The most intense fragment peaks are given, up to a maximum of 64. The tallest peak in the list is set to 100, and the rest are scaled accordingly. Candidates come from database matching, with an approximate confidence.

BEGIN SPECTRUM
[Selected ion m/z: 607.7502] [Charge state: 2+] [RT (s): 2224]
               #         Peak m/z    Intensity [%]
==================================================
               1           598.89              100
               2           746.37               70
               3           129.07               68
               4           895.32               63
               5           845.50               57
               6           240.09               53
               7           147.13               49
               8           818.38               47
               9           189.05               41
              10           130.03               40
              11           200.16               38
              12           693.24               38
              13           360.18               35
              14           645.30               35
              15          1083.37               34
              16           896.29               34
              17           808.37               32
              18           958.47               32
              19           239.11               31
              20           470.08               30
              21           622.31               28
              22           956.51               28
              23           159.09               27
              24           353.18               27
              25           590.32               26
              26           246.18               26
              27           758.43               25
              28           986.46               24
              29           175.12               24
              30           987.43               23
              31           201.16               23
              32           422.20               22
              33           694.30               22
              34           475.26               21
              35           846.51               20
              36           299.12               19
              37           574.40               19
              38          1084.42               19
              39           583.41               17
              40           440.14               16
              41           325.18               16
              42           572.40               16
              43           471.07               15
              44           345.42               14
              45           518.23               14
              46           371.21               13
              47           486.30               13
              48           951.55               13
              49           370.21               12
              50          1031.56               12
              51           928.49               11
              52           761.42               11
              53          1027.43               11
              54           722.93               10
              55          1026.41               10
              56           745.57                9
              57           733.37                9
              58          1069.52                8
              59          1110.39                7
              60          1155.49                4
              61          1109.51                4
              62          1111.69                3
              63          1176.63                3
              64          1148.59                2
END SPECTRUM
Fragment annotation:
175.12 → y1 +R
360.18 → y3 +QG
475.26 → y4 +D
622.31 → y5 +F
693.24 → y6 +A
808.37 → y7 +D
895.32 → y8 +S
1026.41 → y9 +M
1083.37 → y10 +G
189.05 → b2 +MG
598.89 → p-H2O^2+
694.30 → y6 isotope
896.29 → y8 isotope
1084.42 → y10 isotope
Best hit: MGMSDAFDQGR - 99%
Modifications: none; Monoisotopic mass: 1213.4856 Da; Bonds covered: 9 of 10; Species: Xenopus laevis; Stretches of unproven order: Q9-G10

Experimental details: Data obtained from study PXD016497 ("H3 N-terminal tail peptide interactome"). The sample originates from Xenopus laevis. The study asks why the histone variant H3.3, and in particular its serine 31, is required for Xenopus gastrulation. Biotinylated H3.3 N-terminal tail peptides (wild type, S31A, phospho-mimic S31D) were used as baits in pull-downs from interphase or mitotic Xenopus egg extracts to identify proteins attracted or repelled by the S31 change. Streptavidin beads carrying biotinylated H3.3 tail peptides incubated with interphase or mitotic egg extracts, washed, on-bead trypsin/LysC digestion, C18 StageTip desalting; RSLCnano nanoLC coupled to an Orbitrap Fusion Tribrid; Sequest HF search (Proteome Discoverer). Sample conditions: material: egg extract; extract: biotinylated H3.3 N-terminal tail peptide pull-down, streptavidin beads. Digestion protease: trypsin. Ions fragmented via HCD. MS2 resolution: low (0.5 m/z tolerance).